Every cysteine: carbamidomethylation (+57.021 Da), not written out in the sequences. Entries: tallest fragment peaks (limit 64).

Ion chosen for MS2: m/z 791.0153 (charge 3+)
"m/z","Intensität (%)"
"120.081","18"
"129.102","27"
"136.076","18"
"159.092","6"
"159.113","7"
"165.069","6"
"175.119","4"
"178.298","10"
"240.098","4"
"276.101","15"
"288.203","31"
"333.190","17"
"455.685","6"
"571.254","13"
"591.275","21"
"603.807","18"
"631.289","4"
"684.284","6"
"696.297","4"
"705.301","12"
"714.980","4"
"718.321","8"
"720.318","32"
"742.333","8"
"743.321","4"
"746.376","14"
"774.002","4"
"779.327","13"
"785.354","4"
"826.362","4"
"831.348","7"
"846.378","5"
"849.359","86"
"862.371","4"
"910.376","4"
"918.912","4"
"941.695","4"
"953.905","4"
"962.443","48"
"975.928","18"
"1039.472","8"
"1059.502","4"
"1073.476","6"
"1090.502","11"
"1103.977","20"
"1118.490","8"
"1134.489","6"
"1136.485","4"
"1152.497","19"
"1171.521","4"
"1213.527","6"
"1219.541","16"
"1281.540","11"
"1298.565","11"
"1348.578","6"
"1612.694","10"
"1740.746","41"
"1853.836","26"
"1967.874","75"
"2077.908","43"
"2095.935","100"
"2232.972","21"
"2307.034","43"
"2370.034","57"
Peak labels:
175.12,y1
333.19,y3
591.28,y5
720.32,y6
849.36,y7
962.44,y8
1090.50,y9
1219.54,y10
1348.58,y11
1612.69,y13
1740.75,y14
1853.84,y15
1967.87,y16
2095.94,y17
276.10,b2
631.29,b5
910.38,b7
1152.50,b9
1281.54,b10
831.35,y7-H2O
1073.48,y9-NH3
862.37,y14-NH3(2+)
918.91,y15-NH3(2+)
975.93,y16-NH3(2+)
2077.91,y17-H2O
1039.47,y17-H2O(2+)
1103.98,y18-NH3(2+)
846.38,b7-CH4SO
1134.49,b9-H2O
Proposed peptide: M(+15.99)QQNIQELEEQLEEEESAR and a sodium ion in place of a proton (+21.982 Da), position not fixed by the fragments 0.90
Species: Homo sapiens

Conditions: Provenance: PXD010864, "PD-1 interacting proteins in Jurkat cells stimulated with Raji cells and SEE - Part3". Organism of origin: Homo sapiens. Recorded for this sample: strain: Jurkat T cells with Raji B cells; material: cell lysate; extract: Strep-Tactin affinity purification of PD-1 complexes. Protease used: trypsin. The experiment used Orbitrap Fusion Lumos as its mass spectrometer. Charge deconvolution was applied to those fragments whose charge was readable.